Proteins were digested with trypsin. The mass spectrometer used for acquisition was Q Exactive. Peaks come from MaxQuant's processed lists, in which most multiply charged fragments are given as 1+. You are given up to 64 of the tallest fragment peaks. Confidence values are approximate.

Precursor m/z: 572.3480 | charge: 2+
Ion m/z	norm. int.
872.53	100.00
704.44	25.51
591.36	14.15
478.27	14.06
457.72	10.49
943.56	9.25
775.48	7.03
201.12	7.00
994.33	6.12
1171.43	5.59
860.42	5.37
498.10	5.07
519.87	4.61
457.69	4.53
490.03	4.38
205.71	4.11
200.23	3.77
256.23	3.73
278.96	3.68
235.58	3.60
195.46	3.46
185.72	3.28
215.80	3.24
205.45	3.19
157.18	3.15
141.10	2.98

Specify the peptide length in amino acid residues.
A total of 11 residues.

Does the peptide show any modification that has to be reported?
No reportable modification.

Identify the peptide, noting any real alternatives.
SLAPALLGVFR
Chance of being right: 99%

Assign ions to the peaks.
| m/z | ion |
|---|---|
| 201.12 | b_2 |
| 478.27 | y_4 |
| 591.36 | y_5 |
| 704.44 | y_6 |
| 775.48 | y_7 |
| 872.53 | y_8 |
| 943.56 | y_9 |

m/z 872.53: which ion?
Assignment for m/z 872.53: y_8, i.e. the last 8 residues (PALLGVFR), charge 1+.